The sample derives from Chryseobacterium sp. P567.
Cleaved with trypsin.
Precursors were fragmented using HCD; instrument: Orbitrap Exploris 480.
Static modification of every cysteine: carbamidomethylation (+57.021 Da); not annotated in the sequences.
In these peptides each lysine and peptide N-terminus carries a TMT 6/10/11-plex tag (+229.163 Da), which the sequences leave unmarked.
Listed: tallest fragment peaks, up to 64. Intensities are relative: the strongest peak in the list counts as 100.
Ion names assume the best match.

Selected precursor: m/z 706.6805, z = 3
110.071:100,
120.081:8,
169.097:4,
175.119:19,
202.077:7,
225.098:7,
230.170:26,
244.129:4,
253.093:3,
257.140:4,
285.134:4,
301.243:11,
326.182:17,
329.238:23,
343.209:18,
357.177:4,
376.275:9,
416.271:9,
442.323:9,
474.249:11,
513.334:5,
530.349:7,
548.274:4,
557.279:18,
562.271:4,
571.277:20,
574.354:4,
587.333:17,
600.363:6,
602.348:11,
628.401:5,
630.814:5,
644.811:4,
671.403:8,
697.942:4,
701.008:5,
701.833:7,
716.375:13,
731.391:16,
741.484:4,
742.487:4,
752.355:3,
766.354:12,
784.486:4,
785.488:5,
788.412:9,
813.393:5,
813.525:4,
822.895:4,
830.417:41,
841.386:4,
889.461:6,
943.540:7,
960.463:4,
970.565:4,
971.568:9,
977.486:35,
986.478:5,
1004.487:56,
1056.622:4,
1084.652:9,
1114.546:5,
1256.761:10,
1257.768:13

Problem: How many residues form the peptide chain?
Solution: It contains 16 residues.

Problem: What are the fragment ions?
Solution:
m/z 110.071: imm H
m/z 120.081: imm F
m/z 169.097: int PA
m/z 175.119: y1
m/z 225.098: int DH-CO
m/z 230.170: cleaved tag
m/z 253.093: int DH
m/z 257.140: int HF-CO
m/z 285.134: int HF
m/z 301.243: a1
m/z 326.182: y3-NH3
m/z 329.238: b1
m/z 343.209: y3
m/z 357.177: int NEL
m/z 416.271: b2
m/z 474.249: y4
m/z 562.271: b8-H2O++
m/z 571.277: b8++
m/z 574.354: a3
m/z 587.333: y5
m/z 602.348: b3
m/z 644.811: b9++
m/z 701.008: precursor-NH3+++
m/z 701.833: b10++
m/z 716.375: y6
m/z 731.391: b4
m/z 766.354: b11++
m/z 788.412: b5
m/z 813.393: y7-NH3
m/z 822.895: b12++
m/z 830.417: y7
m/z 889.461: b6
m/z 960.463: y8-NH3
m/z 977.486: y8
m/z 986.478: b7-H2O
m/z 1004.487: b7
m/z 1114.546: y9

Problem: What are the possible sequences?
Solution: {"VSWEGTDHFNELMPAR": "almost certain"}

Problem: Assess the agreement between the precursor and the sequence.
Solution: Taking 706.6807 as the calculated m/z, the error equals -0.3 ppm.

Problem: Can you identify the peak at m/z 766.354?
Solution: The peak at m/z 766.354 is the ion b11++, which here means the first 11 residues (VSWEGTDHFNE), charge 2+.